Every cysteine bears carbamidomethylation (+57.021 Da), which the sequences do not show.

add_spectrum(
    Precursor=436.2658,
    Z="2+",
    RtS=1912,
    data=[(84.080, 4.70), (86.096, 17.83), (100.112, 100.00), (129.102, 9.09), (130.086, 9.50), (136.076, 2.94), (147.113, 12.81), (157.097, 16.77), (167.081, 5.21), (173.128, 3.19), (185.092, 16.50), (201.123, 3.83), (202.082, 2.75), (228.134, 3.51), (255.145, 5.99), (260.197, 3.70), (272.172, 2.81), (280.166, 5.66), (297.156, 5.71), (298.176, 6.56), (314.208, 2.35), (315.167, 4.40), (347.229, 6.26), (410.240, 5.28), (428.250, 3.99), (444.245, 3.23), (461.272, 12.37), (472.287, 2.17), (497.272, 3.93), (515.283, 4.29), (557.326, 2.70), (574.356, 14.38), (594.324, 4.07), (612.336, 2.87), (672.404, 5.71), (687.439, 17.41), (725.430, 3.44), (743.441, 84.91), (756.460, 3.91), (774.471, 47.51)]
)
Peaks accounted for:
* 84.080 = imm K-NH3
* 86.096 = imm L/I
* 129.102 = y1-H2O+
* 130.086 = y1-NH3+
* 147.113 = y1+
* 157.097 = a2+
* 167.081 = b2-H2O+
* 173.128 = int. SL-CO
* 185.092 = b2+
* 201.123 = int. SL
* 202.082 = int. NS
* 228.134 = int. IN
* 260.197 = y2+
* 280.166 = b3-H2O+
* 297.156 = int. INS-H2O
* 298.176 = b3+
* 314.208 = int. SLI
* 315.167 = int. INS
* 347.229 = y3+
* 428.250 = int. SLIN
* 444.245 = y4-NH3+
* 461.272 = y4+
* 557.326 = y5-NH3+
* 574.356 = y5+
* 594.324 = b6-H2O+
* 612.336 = b6+
* 687.439 = y6+
* 756.460 = y7-H2O+
* 774.471 = y7+
Rank 1: PSLINSIK (0.99)
Modifications: none
Mass error: -0.5 ppm
Cleavages seen: 7 of 7
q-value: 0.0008
Neutral mass: 870.517 Da
Order not fixed by the main ion series: none

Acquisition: The sample is from Prevotella intermedia ATCC 25611 = DSM 20706. Prevotella intermedia was fractionated into membrane, soluble, detergent-extracted inner membrane and outer membrane vesicle samples to characterise its O-glycoproteome. Some membrane and vesicle samples were partially deglycosylated with trifluoromethanesulfonic acid. Proteins were separated by SDS-PAGE into 12 gel segments, digested and analysed by LC-MS/MS. The digestion used trypsin. MS/MS acquired on Orbitrap Fusion Lumos.